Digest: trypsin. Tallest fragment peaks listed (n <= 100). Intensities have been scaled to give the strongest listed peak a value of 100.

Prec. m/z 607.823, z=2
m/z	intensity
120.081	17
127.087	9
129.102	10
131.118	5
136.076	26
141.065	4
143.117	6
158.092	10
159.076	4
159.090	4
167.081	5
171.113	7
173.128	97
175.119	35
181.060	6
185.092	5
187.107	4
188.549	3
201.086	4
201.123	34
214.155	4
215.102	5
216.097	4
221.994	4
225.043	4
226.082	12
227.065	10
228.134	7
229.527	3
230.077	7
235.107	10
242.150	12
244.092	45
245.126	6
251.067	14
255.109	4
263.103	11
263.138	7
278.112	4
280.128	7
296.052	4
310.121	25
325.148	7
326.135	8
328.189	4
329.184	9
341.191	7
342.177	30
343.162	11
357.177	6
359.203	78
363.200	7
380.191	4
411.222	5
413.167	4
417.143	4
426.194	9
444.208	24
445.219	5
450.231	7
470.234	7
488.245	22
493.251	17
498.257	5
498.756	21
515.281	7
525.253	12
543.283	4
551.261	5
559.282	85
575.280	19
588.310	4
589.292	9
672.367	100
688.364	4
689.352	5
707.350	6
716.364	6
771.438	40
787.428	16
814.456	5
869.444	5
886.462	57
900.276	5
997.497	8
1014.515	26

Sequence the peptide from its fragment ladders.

With a charge of 2+, the precursor at m/z 607.823 amounts to 1213.631 Da as a neutral molecule.

From the C-terminus, the y series, with water plus one proton (19.018) as its origin:
y1 175.119: +156.101 = R
y3 359.203: +184.084 = maybe P + S; order not shown
y4 488.245: +129.042 = E
y5 559.282: +71.037 = A
y6 672.367: +113.085 = L/I
y7 771.438: +99.071 = V
y8 886.462: +115.024 = D
y9 1014.515: +128.053 = Q
What remains between the final y ion and the whole peptide (MH+)? 200.12 = maybe L/I + S, or T + V; order not shown

b-ion ladder, read starting at the N-terminus, from a single proton (1.007):
b2 201.123: +200.116 = maybe L/I + S, or T + V; order not shown
b3 329.184: +128.061 = Q
b4 444.208: +115.024 = D

Putting the steps together: [200.116 Da]QDVLAE[184.084 Da]R. This is not a full sequence. L stands for leucine or isoleucine, which have the same mass.

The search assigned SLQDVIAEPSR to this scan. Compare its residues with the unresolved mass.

Gap 200.116 -> SL (200.116)
Gap 184.084 -> PS (184.085)
Its calculated mass is 1213.630 Da, and the precursor gives 1213.631.

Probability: 99%
Explained peaks:
- y6, 672.367
- a2, 173.128
- y5, 559.282
- y3, 359.203
- y8, 886.462
- internal QD, 244.092
- y7, 771.438
- y1, 175.119
- b2, 201.123
- y3-NH3, 342.177
- y9, 1014.515
- b4, 444.208
- y4, 488.245
- y9-H2O^2, 498.756
- internal LQ, 242.150
- internal QDV, 343.162
- y1-NH3, 158.092
- b4-H2O, 426.194
- b3, 329.184
- y9-NH3, 997.497
- y3-H2O, 341.191
- y4-H2O, 470.234
- internal LQD, 357.177
- y2-NH3, 245.126
- internal DV, 215.102
- internal PS, 185.092
- internal PS-H2O, 167.081
- internal IAEP, 411.222
- internal LQ-CO, 214.155
- internal DVI, 328.189
- internal QD-CO, 216.097
- internal DV-CO, 187.107
- internal AE, 201.086